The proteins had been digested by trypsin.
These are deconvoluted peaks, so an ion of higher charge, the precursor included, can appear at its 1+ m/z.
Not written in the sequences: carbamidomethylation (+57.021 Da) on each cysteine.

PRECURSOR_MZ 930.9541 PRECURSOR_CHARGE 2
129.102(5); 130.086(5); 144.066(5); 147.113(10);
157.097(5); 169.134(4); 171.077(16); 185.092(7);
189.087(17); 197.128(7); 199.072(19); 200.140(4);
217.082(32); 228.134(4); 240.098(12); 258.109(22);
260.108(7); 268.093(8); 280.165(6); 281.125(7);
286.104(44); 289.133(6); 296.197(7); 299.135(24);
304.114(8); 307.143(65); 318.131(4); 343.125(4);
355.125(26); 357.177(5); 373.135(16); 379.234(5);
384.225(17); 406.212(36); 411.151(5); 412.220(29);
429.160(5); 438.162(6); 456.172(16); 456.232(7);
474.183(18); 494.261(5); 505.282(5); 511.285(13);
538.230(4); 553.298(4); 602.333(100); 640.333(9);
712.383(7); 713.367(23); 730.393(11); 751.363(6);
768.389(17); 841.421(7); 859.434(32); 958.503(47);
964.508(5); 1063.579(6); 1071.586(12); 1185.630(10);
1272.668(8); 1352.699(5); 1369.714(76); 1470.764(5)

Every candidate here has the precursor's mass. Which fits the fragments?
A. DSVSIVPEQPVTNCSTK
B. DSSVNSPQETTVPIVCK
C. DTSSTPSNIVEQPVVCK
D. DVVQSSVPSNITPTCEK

DTSSTPSNIVEQPVVCK, listed as C. The matched b and y ions number 1 for A, 3 for B, 15 for C and 1 for D.

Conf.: very high
Fragment annotation:
mz,ion
129.102,y1-H2O
130.086,y1-NH3
147.113,y1
157.097,internal PS-CO
169.134,internal PV-CO
185.092,internal PS
189.087,a2
197.128,internal PV
199.072,b2-H2O
200.140,internal NI-CO
217.082,b2
228.134,internal NI
240.098,internal EQ-H2O
258.109,internal EQ
260.108,internal VC
281.125,internal PSN-H2O
286.104,b3-H2O
289.133,y2-H2O
296.197,internal PVV
299.135,internal PSN
304.114,b3
307.143,y2
357.177,internal VEQ
373.135,b4-H2O
406.212,y3
412.220,internal PSNI
474.183,b5-H2O
505.282,y4
511.285,internal PSNIV
602.333,y5
640.333,internal PSNIVE
713.367,y6-NH3
730.393,y6
841.421,y7-H2O
859.434,y7
958.503,y8
1071.586,y9
1185.630,y10
1272.668,y11
1352.699,y12-NH3
1369.714,y12
1470.764,y13